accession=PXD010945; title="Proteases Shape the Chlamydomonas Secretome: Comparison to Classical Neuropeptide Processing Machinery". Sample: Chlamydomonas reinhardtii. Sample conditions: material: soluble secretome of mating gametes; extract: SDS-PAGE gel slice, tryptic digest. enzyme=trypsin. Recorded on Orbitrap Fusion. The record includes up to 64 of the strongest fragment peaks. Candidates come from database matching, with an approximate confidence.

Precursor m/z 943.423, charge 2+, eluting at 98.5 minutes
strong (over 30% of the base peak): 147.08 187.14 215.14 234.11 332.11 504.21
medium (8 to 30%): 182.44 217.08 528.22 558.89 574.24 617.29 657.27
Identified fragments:
147.08	y1 +Q
234.11	y2 +S
215.14	b2 +TI
217.08	y2-NH3
528.22	b5-H2O
657.27	b6-H2O
187.14	a2
332.11	int. SED
504.21	int. LDM[Oxidation]Q
Sequence: TISEDELLDM[Oxidation]QLM[Oxidation]TSQ
Posterior probability: 0.60
Competing matches: other, 0.40
Neutral mass: 1884.831 Da